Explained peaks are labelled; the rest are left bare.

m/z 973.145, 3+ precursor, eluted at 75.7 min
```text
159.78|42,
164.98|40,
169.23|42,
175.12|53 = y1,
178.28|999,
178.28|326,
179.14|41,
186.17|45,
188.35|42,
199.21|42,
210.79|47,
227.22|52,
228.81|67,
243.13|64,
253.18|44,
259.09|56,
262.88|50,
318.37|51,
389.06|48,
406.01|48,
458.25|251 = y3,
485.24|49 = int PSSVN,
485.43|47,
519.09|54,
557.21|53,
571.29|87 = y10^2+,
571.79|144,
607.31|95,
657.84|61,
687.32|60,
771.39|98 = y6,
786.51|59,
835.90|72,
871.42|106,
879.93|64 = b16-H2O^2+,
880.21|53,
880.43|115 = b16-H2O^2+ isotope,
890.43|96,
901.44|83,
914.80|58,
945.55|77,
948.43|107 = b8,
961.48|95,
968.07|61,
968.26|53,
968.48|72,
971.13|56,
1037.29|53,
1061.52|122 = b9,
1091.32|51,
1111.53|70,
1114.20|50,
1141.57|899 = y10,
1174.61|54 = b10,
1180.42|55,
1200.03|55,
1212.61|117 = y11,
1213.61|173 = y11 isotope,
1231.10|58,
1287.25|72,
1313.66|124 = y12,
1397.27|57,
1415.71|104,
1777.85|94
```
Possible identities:
1. ISKEEMTEILEEATTAPSSVNAQPWR [0.90]
PTMs: none | Theoretical neutral mass: 2916.4175 Da | Share of listed intensity explained: 35% | Source protein: Putative NAD(P)H nitroreductase YdgI (ydgI, P96707) | Residues: 26-51 | Protein's organism: Bacillus subtilis | Measured neutral mass: 2916.413 Da | Stretches of unproven order: I1-E8, E11-T14, P17-V20, N21-Q23, P24-W25

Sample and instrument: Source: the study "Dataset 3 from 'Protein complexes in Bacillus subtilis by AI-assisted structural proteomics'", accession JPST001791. Origin (species): Bacillus subtilis subsp. subtilis str. 168. In-cell crosslinking mass spectrometry with the cleavable crosslinker DSSO was used to map protein-protein interactions in Bacillus subtilis. For this dataset the soluble proteome of crosslinked cells was separated by protein size exclusion chromatography into pools, each digested, with crosslinked peptides enriched and fractionated by cation exchange and peptide size exclusion chromatography before LC-MS; results were used to validate AlphaFold-Multimer models. Recorded for this sample: strain: 168; material: cells, soluble proteome; treatment: in-cell crosslinking with DSSO; extract: crosslinked peptides enriched by cation exchange and size exclusion chromatography. Proteolytic enzyme: trypsin. Acquisition was done on Orbitrap Fusion Lumos.